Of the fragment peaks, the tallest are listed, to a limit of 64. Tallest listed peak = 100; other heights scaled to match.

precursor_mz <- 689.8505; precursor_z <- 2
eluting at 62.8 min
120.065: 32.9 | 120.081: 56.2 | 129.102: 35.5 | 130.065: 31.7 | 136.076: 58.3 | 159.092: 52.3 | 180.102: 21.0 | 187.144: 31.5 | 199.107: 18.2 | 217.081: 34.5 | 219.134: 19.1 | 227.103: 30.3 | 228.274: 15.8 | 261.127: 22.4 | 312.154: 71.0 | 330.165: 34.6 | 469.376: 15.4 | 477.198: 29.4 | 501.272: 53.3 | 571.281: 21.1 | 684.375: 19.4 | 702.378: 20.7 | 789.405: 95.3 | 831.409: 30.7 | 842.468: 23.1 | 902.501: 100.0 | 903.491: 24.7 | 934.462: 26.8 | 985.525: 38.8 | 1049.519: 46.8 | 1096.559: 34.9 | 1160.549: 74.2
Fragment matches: 902.501 y8; 789.405 y7; 1160.549 b10; 312.154 b3-H2O; 1049.519 y9; 985.525 y9-CH4SO; 1096.559 b10-CH4SO; 330.165 b3; 217.081 b2; 120.065 y1; 227.103 PE internal; 477.198 b4; 934.462 b8; 261.127 LM[+15.9949] internal; 702.378 y6; 684.375 y6-H2O; 219.134 y2; 199.107 TP internal
Top candidate: DTLM[+15.9949]ISRTPEVT, 0.99
Molecular formula: C57H99N15O22S | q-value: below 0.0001 | Termini: one end was not made by the enzyme

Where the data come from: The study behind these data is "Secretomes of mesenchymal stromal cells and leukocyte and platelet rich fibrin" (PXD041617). The sample was taken from Homo sapiens. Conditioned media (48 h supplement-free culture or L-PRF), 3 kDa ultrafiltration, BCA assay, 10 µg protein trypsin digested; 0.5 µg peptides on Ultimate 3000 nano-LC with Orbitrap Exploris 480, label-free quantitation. Sample details: material: L-PRF conditioned medium; extract: conditioned medium, 3 kDa ultrafiltration. The digest was prepared with trypsin. The spectra were recorded with HCD fragmentation.